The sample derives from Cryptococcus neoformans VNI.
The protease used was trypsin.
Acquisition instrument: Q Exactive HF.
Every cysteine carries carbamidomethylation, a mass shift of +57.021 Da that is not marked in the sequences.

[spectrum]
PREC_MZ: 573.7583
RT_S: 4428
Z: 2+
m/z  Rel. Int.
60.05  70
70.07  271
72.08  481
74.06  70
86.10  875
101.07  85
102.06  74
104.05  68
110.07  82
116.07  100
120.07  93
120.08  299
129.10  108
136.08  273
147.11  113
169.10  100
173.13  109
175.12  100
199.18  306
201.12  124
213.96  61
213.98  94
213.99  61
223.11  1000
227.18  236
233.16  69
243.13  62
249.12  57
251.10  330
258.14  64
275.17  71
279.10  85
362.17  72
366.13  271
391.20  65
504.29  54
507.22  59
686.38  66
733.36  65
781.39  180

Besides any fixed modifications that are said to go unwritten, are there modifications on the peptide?
No.

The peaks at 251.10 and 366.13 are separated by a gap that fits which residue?
Peak-to-peak difference 115.03; matches aspartate (D), residue mass 115.03.

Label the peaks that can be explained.
a1 60.05
Imm-P 70.07
Imm-Q 101.07
Imm-F 120.08
y1-H2O 129.10
Imm-Y 136.08
y1 147.11
a2 223.11
b2 251.10
y2-NH3 258.14
y2 275.17
internal YD 279.10
b3 366.13
y6++ 391.20
internal DPFF 507.22
y6 781.39

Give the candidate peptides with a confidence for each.
- SYDPFFDQK, 99%

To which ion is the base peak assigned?
m/z 223.11 is a2: the first 2 residues (SY), charge 1+, minus CO.